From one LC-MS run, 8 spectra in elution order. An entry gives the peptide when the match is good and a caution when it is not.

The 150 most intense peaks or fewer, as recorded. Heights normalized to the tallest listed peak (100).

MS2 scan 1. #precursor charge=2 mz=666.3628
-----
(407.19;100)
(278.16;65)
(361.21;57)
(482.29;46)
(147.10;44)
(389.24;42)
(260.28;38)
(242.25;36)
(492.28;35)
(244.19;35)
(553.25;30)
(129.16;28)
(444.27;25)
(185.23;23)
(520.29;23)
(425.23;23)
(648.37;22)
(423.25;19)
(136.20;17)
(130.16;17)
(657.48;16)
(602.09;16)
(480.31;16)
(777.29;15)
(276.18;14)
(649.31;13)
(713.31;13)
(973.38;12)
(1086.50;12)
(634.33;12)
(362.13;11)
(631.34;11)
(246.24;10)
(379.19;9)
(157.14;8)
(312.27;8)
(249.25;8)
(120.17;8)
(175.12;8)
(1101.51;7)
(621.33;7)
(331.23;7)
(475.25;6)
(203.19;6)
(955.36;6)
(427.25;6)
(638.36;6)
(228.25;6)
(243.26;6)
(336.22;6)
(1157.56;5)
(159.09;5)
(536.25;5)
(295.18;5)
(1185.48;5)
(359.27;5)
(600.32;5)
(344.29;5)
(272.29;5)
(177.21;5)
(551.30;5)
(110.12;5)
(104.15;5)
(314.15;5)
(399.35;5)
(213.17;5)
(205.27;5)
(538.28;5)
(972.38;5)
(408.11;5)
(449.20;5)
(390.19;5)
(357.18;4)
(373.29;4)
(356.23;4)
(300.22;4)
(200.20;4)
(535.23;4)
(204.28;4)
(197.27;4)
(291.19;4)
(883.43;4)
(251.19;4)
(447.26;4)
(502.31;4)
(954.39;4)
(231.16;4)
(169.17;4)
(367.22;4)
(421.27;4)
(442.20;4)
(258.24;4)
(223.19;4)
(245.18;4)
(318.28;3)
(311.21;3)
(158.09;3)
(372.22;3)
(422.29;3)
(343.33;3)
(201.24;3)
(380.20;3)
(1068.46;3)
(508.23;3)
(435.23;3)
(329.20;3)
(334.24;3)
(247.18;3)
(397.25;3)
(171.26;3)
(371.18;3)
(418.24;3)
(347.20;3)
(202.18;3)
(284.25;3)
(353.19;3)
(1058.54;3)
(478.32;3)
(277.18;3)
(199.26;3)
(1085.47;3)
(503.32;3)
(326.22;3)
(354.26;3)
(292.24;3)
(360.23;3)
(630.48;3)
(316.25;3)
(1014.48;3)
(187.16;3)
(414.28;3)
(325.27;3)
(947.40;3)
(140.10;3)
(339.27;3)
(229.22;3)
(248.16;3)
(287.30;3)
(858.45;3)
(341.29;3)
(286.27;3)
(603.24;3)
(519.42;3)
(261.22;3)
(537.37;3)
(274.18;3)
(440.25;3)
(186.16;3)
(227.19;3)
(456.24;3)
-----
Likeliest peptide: ETSGVN(deam)RVELVK
Estimated probability: 75%
Other candidates: something unlisted, probability 25%
What each peak is: 147.10: y1, 246.24: y2, 359.27: y3, 858.45: y7, 602.09: y11²⁺, 231.16: b2, 973.38: b9, 1086.50: b10, 129.16: y1-H2O, 213.17: b2-H2O, 357.18: b4-H2O, 456.24: b5-H2O, 203.19: a2, 347.20: a4, 657.48: p-H2O²⁺

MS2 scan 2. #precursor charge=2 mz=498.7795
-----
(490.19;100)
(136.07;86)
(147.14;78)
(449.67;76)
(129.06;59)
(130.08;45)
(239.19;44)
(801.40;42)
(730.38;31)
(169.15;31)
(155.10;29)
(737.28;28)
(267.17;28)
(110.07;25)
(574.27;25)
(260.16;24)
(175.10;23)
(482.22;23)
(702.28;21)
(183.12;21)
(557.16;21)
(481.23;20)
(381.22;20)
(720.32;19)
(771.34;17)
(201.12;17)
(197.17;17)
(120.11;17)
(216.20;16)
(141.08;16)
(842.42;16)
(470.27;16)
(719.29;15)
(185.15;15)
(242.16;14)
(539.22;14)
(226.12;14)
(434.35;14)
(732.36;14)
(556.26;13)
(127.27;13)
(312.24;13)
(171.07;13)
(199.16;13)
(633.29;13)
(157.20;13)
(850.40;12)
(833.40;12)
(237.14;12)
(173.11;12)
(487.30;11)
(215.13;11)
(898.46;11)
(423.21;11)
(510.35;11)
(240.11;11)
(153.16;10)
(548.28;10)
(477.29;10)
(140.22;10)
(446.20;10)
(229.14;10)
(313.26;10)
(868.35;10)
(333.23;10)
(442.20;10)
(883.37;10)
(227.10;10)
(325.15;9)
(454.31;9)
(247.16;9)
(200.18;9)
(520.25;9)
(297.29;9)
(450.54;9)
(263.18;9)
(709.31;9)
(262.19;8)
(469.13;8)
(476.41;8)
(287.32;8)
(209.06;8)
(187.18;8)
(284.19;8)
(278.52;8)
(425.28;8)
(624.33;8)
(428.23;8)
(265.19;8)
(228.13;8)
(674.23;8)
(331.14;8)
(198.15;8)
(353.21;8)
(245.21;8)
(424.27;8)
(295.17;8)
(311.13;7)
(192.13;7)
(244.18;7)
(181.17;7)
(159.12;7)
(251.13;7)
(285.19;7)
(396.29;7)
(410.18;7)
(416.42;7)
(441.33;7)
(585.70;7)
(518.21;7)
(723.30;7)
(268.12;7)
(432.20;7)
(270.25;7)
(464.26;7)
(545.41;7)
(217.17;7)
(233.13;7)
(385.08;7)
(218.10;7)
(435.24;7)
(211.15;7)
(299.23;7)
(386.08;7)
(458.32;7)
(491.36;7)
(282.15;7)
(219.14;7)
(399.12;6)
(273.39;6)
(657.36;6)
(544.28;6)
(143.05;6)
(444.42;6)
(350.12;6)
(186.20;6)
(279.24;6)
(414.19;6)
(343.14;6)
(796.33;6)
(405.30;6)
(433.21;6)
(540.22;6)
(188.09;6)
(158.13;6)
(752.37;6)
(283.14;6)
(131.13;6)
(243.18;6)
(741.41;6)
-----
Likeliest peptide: (+26)-KANFSYLK
Estimated probability: 85%
Other candidates: something unlisted, probability 15%
Intensity explained: 26%
What each peak is: 147.14: y1, 260.16: y2, 423.21: y3, 510.35: y4, 657.36: y5, 771.34: y6, 842.42: y7, 155.10: b1, 226.12: b2, 487.30: b4, 574.27: b5, 737.28: b6, 850.40: b7, 129.06: y1-H2O, 242.16: y2-H2O, 209.06: b2-NH3, 556.26: b5-H2O, 719.29: b6-H2O, 720.32: b6-NH3, 833.40: b7-NH3, 312.24: a3, 120.11: Imm-F, 136.07: Imm-Y

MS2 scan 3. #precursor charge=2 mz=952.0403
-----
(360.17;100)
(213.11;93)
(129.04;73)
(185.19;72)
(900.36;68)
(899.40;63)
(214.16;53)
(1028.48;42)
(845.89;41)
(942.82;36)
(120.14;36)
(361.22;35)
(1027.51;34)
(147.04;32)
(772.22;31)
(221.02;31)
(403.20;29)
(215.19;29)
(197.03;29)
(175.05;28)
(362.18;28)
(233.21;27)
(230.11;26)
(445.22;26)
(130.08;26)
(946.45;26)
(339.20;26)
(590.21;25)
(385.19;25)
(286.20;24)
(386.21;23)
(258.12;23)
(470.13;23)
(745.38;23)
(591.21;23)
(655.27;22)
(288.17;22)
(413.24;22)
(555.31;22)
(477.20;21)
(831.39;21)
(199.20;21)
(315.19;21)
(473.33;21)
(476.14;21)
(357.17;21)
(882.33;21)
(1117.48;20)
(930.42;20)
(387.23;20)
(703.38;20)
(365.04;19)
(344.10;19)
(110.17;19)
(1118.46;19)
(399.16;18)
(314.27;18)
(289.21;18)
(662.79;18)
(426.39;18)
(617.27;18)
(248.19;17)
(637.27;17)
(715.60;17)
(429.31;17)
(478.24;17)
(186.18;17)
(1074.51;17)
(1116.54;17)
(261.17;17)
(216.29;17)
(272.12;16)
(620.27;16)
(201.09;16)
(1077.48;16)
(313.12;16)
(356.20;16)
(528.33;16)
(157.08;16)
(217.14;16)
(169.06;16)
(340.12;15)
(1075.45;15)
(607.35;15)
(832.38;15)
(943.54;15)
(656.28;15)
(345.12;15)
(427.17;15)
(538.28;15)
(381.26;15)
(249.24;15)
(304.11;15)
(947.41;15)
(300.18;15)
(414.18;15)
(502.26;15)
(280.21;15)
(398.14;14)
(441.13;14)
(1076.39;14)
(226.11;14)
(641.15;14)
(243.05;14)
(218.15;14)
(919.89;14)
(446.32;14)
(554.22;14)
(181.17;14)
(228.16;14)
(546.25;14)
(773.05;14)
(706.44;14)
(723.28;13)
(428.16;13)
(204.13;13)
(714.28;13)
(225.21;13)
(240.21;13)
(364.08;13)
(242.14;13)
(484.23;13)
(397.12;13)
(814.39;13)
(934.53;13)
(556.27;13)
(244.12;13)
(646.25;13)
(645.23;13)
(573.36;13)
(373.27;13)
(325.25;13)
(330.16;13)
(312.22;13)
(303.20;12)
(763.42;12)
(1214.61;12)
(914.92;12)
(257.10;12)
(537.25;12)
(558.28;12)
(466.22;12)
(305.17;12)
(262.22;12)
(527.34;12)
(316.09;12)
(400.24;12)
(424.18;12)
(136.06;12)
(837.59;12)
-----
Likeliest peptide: LVFITDSVKPVINNGGTK as its M+1 isotope
Estimated probability: 99%
Other candidates: nothing close
Intensity explained: 28%
What each peak is: 147.04: y1, 248.19: y2, 305.17: y3, 362.18: y4, 476.14: y5, 590.21: y6, 703.38: y7, 899.40: y9, 1027.51: y10, 772.22: y15²⁺, 845.89: y16²⁺, 213.11: b2, 360.17: b3, 473.33: b4, 129.04: y1-H2O, 230.11: y2-H2O, 344.10: y4-H2O, 185.19: a2, 445.22: a4, 942.82: p-H2O²⁺, 120.14: Imm-F, 361.22: b3+i

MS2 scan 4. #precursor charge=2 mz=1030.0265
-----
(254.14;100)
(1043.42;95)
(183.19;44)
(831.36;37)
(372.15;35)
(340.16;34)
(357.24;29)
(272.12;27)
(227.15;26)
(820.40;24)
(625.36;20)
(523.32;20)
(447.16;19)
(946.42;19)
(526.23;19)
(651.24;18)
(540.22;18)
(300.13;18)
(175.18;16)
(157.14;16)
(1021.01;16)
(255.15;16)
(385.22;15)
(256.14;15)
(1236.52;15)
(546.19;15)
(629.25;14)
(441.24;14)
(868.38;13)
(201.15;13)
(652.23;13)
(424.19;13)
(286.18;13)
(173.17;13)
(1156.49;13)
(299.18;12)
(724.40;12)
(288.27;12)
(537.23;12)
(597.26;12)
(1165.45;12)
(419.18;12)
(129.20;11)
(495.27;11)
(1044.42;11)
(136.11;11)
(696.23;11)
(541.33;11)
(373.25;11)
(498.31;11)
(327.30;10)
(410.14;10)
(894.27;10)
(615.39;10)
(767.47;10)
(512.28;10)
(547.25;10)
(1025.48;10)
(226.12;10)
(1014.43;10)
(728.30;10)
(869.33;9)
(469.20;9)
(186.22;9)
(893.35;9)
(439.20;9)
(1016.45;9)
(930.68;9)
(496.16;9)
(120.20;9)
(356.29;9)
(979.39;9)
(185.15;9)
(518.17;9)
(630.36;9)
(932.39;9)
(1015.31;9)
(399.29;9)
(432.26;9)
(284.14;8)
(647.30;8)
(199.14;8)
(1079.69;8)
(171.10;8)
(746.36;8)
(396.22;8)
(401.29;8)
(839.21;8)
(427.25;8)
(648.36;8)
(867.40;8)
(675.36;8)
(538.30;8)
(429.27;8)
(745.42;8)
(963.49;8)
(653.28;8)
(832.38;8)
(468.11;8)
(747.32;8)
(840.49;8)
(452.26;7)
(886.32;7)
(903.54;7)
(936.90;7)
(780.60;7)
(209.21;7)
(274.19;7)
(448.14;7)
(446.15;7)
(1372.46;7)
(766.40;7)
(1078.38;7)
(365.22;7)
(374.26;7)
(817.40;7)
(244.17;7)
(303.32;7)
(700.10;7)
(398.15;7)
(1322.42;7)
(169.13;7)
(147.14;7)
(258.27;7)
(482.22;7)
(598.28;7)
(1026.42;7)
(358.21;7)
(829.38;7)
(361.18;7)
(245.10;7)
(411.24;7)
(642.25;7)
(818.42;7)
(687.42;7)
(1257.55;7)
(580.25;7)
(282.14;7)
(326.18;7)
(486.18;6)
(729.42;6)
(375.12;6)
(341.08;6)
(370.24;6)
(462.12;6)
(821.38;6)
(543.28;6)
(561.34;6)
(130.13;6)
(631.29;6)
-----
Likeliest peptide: AALANVFSELPN(deam)SENQVVR
Estimated probability: 65%
Other candidates: AALANVFSELPNSENQ(deam)VVR, probability 15%; AALANVFSELPNSEN(deam)QVVR, probability 10%
Positional isomers that this scan does not fully resolve.
What each peak is (first sequence): 175.18: y1, 274.19: y2, 373.25: y3, 615.39: y5, 831.36: y7, 946.42: y8, 1043.42: y9, 1156.49: y10, 327.30: b4, 441.24: b5, 540.22: b6, 687.42: b7, 903.54: b9, 1016.45: b10, 597.26: y5-H2O, 1025.48: y9-H2O, 424.19: b5-NH3, 523.32: b6-NH3, 886.32: b9-NH3, 299.18: a4, 512.28: a6, 746.36: a8, 1021.01: p-H2O²⁺, 832.38: y7+i, 1044.42: y9+i

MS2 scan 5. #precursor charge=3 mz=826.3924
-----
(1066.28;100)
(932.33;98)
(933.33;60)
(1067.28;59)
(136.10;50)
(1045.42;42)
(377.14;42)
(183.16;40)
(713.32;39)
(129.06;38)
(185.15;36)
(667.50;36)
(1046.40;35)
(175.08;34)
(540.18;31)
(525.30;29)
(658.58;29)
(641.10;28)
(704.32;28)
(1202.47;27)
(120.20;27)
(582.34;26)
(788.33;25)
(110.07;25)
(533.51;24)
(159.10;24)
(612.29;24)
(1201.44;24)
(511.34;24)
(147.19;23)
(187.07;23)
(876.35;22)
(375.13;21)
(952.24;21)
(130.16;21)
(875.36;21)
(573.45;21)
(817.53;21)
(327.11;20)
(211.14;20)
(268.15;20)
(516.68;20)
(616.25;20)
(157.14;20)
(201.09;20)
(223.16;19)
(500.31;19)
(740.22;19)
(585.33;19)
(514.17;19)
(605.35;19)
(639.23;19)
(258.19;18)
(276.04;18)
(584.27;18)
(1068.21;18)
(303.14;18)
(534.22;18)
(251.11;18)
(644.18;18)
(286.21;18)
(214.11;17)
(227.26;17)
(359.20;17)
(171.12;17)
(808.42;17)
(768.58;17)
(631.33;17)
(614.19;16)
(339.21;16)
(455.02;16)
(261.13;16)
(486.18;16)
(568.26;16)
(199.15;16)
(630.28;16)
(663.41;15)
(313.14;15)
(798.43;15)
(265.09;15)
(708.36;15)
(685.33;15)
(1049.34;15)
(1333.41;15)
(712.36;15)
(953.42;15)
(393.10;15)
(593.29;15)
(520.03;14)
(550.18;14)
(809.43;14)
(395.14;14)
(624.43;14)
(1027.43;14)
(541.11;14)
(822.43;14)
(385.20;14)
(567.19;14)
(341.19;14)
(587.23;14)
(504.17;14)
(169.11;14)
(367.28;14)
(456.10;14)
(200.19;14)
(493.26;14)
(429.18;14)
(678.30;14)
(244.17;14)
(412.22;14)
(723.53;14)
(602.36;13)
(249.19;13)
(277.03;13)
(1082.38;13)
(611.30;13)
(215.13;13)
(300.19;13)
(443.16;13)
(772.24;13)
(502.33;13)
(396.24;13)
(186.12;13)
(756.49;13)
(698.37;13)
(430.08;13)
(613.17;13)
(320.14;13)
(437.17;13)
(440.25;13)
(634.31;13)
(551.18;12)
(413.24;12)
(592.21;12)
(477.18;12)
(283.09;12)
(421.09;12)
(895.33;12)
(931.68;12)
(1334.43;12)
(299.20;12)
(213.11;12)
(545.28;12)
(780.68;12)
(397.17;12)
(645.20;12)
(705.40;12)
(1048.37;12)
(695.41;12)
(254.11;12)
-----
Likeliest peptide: YRYEQD(-h2o)DNPLGVIGSFTYTEK
Estimated probability: 45%
Other candidates: YRYEQDD(-h2o)NPLGVIGSFTYTEK, probability 45%
Positional isomers that this scan does not fully resolve.
What each peak is (first sequence): 276.04: y2, 377.14: y3, 540.18: y4, 788.33: y6, 875.36: y7, 932.33: y8, 1045.42: y9, 1201.44: y11, 320.14: b2, 612.29: b4, 740.22: b5, 952.24: b7, 1066.28: b8, 582.34: b9²⁺, 1333.41: b11, 667.50: b11²⁺, 129.06: y1-H2O, 1027.43: y9-H2O, 1048.37: b8-H2O, 1049.34: b8-NH3, 136.10: Imm-Y, 541.11: y4+i, 613.17: b4+i, 953.42: b7+i, 1046.40: y9+i, 1067.28: b8+i, 1334.43: b11+i

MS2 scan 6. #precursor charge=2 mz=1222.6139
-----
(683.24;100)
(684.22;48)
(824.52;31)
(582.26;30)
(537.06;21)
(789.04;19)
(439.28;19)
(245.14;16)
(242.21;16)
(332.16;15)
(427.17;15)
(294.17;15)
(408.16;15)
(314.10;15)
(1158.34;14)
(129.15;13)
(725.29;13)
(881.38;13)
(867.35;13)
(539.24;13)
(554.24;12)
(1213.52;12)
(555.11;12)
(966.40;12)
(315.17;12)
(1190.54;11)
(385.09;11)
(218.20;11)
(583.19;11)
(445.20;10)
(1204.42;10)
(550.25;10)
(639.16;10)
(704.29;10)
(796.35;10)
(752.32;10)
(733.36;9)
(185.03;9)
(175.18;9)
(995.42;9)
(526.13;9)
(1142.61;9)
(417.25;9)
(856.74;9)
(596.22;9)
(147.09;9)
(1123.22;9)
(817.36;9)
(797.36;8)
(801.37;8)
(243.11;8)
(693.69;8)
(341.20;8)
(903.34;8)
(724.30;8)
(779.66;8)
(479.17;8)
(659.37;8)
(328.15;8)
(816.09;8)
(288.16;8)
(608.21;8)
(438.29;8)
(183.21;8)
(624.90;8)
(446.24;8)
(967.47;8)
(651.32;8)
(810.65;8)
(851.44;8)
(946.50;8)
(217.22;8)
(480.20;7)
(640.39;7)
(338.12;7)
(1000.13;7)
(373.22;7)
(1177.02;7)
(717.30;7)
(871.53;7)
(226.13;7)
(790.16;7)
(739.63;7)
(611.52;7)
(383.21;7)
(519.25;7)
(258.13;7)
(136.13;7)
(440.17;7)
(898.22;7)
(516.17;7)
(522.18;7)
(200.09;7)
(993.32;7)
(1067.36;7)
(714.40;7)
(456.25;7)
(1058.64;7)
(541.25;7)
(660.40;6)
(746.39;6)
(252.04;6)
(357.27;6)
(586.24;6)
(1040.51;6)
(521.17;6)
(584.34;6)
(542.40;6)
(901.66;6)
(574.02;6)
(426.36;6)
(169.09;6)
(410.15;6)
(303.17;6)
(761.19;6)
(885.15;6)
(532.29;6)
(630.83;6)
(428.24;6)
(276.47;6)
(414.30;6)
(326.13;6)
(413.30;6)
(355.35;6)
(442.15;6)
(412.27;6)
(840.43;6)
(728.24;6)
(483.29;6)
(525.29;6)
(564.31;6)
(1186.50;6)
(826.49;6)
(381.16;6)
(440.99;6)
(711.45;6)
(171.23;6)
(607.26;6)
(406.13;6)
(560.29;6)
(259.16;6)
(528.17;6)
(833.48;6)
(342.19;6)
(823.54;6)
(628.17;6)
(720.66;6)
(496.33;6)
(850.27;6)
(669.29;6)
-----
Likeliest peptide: KGC(cam)VHGLVDTFSFQALPFYEK as its M+1 isotope
Estimated probability: 99%
Other candidates: nothing close
Intensity explained: 30%
What each peak is: 147.09: y1, 439.28: y3, 586.24: y4, 683.24: y5, 796.35: y6, 867.35: y7, 995.42: y8, 1142.61: y9, 445.20: b4, 582.26: b5, 639.16: b6, 752.32: b7, 851.44: b8, 966.40: b9, 1067.36: b10, 824.52: b15²⁺, 169.09: b2-NH3, 328.15: b3-H2O, 427.17: b4-H2O, 417.25: a4, 554.24: a5, 724.30: a7, 440.17: y3+i, 583.19: b5+i, 684.22: y5+i, 967.47: b9+i

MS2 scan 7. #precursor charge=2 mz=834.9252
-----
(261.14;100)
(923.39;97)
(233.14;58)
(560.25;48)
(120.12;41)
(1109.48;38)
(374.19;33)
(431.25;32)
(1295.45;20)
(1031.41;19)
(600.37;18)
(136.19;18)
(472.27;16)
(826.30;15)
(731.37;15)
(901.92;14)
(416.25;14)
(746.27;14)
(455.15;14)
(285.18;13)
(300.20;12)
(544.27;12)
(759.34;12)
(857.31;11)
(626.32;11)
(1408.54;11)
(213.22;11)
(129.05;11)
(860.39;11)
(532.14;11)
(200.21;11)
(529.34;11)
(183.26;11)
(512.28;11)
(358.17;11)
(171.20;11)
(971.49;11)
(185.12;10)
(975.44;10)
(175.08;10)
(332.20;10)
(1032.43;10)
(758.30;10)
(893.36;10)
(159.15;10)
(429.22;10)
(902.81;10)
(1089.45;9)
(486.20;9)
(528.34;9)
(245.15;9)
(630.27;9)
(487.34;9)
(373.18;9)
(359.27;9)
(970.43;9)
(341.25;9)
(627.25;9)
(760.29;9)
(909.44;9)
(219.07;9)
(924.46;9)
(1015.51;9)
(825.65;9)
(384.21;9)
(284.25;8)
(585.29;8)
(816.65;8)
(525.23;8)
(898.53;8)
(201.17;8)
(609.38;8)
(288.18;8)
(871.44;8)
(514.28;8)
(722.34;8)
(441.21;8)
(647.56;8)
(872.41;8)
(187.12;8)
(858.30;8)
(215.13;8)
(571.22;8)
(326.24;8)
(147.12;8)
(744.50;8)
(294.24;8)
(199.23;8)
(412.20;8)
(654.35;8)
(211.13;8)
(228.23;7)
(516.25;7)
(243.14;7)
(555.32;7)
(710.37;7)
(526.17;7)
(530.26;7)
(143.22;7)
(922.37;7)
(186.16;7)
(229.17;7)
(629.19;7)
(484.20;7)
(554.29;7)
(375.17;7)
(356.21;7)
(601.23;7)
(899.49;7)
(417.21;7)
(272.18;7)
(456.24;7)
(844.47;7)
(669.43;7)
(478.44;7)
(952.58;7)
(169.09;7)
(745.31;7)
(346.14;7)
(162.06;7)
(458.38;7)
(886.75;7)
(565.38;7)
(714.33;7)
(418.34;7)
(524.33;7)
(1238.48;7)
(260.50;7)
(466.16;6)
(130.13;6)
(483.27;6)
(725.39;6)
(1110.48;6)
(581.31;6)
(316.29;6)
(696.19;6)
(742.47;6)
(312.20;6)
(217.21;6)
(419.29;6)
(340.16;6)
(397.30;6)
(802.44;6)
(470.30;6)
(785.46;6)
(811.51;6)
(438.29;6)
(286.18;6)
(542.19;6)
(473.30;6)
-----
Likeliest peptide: (+26)-YALGEWPSLNAFFK
Estimated probability: 85%
Other candidates: something unlisted, probability 15%
Intensity explained: 39%
What each peak is: 147.12: y1, 294.24: y2, 441.21: y3, 512.28: y4, 626.32: y5, 923.39: y8, 1109.48: y9, 1238.48: y10, 1295.45: y11, 1408.54: y12, 261.14: b2, 374.19: b3, 431.25: b4, 560.25: b5, 746.27: b6, 129.05: y1-H2O, 722.34: y6-NH3, 243.14: b2-H2O, 356.21: b3-H2O, 542.19: b5-H2O, 162.06: a1, 233.14: a2, 346.14: a3, 532.14: a5, 120.12: Imm-F, 136.19: Imm-Y, 159.15: Imm-W, 375.17: b3+i, 924.46: y8+i, 1110.48: y9+i

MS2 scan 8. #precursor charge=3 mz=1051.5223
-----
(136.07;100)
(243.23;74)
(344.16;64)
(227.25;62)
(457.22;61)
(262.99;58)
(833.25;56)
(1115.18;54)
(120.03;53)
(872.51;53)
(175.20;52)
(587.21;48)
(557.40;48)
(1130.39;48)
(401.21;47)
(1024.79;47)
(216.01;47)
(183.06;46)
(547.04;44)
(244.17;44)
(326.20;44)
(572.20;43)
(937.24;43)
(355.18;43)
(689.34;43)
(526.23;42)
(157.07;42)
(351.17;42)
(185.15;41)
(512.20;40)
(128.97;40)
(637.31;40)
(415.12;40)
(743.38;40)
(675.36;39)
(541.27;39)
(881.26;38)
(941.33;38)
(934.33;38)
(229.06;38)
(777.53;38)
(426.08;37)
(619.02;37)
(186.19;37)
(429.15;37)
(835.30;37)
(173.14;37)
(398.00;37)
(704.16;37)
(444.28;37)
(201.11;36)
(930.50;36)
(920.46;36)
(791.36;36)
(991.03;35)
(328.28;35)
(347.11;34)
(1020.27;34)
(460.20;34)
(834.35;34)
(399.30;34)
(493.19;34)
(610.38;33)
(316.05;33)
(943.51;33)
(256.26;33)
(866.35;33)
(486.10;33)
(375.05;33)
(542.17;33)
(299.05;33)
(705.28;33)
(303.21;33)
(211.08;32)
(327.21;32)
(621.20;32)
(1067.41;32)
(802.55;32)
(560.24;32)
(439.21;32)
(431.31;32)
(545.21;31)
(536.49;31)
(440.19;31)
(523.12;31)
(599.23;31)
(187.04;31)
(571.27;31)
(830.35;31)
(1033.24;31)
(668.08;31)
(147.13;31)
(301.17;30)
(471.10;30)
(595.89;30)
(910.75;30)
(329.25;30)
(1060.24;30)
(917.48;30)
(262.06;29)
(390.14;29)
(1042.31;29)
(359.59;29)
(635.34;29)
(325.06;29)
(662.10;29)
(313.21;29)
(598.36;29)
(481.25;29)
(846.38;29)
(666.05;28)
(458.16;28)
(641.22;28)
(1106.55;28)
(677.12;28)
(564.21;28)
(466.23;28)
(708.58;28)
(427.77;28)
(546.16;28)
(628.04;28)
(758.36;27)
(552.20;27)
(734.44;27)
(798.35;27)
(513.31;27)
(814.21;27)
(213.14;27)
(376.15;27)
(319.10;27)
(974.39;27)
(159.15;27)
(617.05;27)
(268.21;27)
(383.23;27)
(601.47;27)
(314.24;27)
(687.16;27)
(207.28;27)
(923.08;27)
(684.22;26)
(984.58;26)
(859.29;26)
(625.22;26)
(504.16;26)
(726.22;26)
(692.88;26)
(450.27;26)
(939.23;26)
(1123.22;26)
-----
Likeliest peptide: TASLITVFSVSEDGSVLSVEGFQ(deam)PTEAQPR
Estimated probability: 10%
Other candidates: TASLITVFSVSEDGSVLSVEGFQPTEAQPR as its M+1 isotope, probability 5%; TASLITVFSVSEDGSVLSVEGFQPTEAQ(deam)PR, probability 5%; VWLSYAEADREGNAGTAVGFGRLSNDLQR, probability 5%; something unlisted, probability 75%
What each peak is (first sequence): 175.20: y1, 471.10: y4, 798.35: y7, 1067.41: y20²⁺, 173.14: b2, 486.10: b5, 587.21: b6, 833.25: b8, 920.46: b9, 1106.55: b11, 684.22: y6-NH3, 120.03: Imm-F, 834.35: b8+i

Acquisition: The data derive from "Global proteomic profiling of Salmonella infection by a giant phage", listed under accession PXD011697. Biological source: Salmonella phage SPN3US. The study asks whether mass spectrometry can characterise the proteome of the giant Salmonella phage SPN3US during liquid infection of Salmonella Typhimurium. Cultures were infected with phage or mock-infected with buffer and sampled at several time points after infection. Whole-cell proteins were separated by SDS-PAGE and each lane was cut into slices for LC-MS/MS. The peptides result from digestion with trypsin. The mass spectrometer used for acquisition was Orbitrap Fusion Lumos. Fragment masses are of low resolution, good to about 0.5 m/z.